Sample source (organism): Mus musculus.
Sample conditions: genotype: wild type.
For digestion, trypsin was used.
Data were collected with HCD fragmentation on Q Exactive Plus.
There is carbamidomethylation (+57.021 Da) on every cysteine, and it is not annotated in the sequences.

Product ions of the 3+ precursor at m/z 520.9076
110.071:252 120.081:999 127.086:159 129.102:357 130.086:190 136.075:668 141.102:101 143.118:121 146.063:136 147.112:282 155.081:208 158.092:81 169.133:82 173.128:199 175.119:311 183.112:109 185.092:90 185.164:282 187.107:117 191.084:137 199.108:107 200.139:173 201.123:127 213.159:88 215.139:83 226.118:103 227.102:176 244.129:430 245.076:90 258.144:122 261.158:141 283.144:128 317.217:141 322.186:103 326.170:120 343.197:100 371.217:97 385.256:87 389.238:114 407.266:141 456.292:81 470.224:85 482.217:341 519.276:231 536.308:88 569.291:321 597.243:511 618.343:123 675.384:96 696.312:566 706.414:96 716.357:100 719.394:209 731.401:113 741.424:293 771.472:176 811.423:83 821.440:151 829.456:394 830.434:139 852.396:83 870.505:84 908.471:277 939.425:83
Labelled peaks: 175.119 y1 | 322.186 y2 | 482.217 y3 | 597.243 y4 | 696.312 y5 | 852.396 y7 | 939.425 y8 | 470.224 y8^2 | 158.092 y1-NH3 | 343.197 internal SGVV | 120.081 imm(F) | 136.075 imm(Y)
Putative IDs:
* AGQTTYSGVVDCFR [99%]
PTMs: only the fixed ones; Calculated monoisotopic mass: 1559.7038 Da; Intensity explained: 32%; Backbone bonds with an ion: 7 of 13; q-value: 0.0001; From protein: Electrogenic aspartate/glutamate antiporter SLC25A12, mitochondrial (Slc25a12, Q8BH59); Position in protein: 552-565; Order not shown by the fragments: A1-Y6, G8-V9
Likely interfering peptide: KDPEVFQTVSDGLK (3+), giving 147.112 y1 | 244.129 b2 | 317.217 y3 | 519.276 y5 | 569.291 b5 | 618.343 y6 | 716.357 b6 | 719.394 y7